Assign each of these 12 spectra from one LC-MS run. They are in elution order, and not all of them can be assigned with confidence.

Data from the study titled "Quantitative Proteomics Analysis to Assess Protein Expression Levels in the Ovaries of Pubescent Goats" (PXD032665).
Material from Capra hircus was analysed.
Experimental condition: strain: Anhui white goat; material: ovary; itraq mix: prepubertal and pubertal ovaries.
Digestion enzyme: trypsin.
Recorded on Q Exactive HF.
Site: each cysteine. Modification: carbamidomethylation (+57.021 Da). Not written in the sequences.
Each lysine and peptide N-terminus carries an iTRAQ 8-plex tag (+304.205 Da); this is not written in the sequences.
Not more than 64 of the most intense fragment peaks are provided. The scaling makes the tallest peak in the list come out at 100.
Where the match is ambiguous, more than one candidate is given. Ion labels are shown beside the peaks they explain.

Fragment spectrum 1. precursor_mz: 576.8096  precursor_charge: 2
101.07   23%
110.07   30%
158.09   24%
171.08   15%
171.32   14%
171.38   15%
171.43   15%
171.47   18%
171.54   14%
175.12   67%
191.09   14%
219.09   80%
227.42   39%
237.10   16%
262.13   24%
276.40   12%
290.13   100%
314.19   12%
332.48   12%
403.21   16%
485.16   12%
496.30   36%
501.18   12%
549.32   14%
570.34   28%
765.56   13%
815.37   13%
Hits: unassigned

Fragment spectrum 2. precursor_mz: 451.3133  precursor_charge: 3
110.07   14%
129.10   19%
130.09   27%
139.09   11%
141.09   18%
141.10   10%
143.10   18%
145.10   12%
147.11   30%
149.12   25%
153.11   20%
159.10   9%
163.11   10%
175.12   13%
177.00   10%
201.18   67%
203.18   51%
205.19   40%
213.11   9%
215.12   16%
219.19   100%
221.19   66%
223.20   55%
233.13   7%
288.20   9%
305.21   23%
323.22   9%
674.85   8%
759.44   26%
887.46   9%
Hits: no peptide assigned

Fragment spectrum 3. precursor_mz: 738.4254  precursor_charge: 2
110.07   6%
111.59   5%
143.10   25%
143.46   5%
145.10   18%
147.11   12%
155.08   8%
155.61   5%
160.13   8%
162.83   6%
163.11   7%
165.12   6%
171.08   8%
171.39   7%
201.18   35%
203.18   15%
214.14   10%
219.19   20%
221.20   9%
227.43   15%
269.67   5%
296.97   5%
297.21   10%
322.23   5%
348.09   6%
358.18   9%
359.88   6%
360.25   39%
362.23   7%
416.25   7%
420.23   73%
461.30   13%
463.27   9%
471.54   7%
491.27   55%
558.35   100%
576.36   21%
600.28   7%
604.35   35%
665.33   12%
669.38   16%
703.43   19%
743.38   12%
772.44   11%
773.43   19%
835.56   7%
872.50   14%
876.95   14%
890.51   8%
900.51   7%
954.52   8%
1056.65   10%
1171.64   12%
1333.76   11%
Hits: none found

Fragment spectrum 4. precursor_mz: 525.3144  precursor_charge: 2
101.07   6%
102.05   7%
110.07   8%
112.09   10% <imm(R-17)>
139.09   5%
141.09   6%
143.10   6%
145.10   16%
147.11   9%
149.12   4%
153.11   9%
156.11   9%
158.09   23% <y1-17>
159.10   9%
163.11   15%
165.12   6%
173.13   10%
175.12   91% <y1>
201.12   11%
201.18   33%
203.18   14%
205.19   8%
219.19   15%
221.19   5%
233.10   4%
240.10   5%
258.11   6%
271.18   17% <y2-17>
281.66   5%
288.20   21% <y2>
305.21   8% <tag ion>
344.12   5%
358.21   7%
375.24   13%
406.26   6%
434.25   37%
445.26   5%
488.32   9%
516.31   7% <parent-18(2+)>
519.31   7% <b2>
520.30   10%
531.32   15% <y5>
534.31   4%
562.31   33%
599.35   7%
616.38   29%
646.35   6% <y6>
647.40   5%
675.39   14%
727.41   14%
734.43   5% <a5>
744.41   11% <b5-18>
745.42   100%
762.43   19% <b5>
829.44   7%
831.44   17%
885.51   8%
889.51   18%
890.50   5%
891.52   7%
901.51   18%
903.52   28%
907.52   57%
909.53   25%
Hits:
- VDTAALR [35%]

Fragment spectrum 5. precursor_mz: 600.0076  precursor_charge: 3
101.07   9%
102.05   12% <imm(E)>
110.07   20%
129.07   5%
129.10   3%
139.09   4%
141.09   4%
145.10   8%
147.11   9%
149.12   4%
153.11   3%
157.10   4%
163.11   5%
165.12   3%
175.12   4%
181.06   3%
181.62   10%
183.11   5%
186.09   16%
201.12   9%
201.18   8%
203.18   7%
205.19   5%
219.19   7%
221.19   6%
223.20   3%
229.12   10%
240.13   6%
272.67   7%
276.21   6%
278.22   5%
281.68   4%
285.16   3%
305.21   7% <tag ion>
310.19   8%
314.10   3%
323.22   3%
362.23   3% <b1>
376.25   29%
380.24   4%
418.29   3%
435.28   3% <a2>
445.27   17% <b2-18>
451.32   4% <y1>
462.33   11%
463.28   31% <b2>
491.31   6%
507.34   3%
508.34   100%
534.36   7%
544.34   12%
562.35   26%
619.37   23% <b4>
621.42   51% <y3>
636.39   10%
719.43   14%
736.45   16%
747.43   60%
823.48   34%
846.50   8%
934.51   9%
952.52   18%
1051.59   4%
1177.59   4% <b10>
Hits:
- GTGVSEDGGLGIK [35%]
- GTGVSEDGGLIGK [10%]
- GTVGSEDGGLGIK [10%]
These differ by one swap of neighbours.

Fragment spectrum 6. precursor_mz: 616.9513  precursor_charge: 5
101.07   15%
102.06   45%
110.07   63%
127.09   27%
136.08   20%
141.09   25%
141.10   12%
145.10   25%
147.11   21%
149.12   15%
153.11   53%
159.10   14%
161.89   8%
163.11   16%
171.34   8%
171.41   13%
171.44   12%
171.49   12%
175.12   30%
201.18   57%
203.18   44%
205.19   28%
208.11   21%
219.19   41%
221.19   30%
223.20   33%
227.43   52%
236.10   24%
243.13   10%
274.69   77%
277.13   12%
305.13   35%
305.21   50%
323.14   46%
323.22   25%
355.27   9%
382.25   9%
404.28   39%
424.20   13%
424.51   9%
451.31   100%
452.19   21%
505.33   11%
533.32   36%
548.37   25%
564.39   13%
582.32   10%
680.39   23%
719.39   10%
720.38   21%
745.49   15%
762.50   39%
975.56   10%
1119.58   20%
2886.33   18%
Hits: unassigned

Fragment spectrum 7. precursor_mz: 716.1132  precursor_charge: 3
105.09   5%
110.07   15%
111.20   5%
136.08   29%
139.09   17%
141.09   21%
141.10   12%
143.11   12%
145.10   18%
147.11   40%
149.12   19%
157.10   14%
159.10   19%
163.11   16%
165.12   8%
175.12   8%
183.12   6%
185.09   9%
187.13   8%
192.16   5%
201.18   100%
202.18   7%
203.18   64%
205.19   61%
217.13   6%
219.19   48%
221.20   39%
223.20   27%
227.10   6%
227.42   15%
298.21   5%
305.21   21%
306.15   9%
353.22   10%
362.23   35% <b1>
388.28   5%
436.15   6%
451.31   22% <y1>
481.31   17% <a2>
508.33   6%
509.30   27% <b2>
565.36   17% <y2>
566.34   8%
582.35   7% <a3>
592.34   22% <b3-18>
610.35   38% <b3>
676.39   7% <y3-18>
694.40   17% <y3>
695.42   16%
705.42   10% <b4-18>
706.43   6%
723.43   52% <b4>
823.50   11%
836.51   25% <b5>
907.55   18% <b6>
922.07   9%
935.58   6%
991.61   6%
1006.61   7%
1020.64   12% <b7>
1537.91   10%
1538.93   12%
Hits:
- GFTLIALKENK [99%]

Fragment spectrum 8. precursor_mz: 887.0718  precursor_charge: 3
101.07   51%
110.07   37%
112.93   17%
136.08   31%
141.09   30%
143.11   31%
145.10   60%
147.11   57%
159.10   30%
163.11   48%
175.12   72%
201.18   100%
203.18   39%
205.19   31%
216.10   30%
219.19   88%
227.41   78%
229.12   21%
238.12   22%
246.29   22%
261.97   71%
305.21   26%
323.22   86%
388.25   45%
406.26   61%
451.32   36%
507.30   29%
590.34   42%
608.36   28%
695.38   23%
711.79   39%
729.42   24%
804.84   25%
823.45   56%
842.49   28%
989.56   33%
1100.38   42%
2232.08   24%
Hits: none found

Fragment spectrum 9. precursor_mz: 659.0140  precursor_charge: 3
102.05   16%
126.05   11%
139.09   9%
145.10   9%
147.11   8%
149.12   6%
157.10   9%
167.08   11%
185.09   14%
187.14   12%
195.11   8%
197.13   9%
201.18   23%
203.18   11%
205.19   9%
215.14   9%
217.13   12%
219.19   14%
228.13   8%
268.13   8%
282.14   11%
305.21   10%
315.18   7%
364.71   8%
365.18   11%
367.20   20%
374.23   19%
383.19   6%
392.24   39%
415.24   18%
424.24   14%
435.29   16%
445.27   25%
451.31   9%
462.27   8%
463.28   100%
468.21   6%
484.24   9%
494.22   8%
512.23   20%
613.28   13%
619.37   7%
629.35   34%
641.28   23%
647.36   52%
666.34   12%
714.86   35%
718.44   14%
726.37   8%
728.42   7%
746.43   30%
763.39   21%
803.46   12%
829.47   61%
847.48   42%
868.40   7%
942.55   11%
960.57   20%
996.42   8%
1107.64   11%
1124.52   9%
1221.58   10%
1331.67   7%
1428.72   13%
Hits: no reliable match

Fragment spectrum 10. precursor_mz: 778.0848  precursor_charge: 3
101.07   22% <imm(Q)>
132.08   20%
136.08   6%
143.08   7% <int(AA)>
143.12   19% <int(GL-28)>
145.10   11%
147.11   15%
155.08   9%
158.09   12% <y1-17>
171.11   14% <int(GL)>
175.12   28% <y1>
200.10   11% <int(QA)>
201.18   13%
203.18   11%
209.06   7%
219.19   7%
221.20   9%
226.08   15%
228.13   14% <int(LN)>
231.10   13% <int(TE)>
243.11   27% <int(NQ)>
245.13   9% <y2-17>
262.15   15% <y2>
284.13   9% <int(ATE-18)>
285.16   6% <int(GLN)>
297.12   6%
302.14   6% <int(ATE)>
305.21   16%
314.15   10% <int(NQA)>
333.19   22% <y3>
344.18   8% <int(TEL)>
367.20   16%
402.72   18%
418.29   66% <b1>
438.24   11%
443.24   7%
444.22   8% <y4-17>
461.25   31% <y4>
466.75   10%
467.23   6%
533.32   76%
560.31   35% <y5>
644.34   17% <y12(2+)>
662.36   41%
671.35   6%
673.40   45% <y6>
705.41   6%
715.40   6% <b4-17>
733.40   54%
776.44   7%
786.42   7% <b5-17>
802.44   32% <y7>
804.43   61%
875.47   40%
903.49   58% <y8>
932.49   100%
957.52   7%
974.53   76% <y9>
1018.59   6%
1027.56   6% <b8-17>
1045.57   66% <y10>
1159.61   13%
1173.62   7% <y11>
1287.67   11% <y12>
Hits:
- LNEAAAGLNQAATELVQASR at M+1 [90%]

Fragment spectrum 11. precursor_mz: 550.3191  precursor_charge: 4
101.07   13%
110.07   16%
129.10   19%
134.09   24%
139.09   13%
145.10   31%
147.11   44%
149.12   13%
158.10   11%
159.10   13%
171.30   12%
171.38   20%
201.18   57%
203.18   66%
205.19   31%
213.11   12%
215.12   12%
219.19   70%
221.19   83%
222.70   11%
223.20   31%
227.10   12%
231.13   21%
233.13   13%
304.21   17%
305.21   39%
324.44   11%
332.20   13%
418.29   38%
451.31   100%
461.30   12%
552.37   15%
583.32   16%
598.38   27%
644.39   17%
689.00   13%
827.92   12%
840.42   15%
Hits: no peptide assigned

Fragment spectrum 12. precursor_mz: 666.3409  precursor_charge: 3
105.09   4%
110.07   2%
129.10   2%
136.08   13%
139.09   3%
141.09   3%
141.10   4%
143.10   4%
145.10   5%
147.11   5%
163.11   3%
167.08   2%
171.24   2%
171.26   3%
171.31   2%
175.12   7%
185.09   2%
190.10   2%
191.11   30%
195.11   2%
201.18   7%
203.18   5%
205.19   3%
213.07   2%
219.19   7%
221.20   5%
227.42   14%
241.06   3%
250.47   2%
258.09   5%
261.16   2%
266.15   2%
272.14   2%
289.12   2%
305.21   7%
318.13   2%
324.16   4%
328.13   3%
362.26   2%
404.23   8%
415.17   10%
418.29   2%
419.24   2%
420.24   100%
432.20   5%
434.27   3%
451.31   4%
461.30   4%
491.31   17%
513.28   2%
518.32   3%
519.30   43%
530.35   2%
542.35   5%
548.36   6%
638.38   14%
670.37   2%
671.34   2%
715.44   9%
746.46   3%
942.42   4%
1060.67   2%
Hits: no reliable match